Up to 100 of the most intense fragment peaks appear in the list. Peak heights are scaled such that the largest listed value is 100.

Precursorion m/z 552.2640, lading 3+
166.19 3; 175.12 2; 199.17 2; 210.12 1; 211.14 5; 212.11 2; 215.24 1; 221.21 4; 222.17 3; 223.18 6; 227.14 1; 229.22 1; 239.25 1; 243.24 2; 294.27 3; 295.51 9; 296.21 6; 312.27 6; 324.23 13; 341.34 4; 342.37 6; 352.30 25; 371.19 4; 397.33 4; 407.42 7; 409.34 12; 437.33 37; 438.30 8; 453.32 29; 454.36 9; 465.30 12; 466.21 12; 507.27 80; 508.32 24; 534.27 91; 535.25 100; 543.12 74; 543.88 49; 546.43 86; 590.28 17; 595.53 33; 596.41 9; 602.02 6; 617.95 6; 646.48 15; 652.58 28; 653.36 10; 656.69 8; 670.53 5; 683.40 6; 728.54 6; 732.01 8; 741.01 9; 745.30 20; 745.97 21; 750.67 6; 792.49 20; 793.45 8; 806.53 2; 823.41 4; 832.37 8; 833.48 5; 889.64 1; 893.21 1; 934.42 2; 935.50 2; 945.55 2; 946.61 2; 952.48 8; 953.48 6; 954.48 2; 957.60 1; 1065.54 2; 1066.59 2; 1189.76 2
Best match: [+27.9949]-HWNPFLEIHYDR (likely)
Fragment ions:
y1 175.12
y3 453.32
y4 590.28
y6 832.37
y7 945.55
y9^2 595.53
y10^2 652.58
y11^2 745.30
b1 166.19
b6 823.41
b7 952.48
b8 1065.54
b9^2 602.02
b10^2 683.40
b11^2 741.01
b7-18 934.42
b11-18^2 732.01
a2 324.23
a4 535.25
b2 or y5^2 352.30
precursor-18^3 546.43
y3+i 454.36
y6+i 833.48
b7+i 953.48

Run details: Organism: Arabidopsis thaliana. Proteolysis was carried out with trypsin. MS/MS acquired on LTQ Orbitrap Velos. Expect fragment mass errors of up to 0.5 m/z.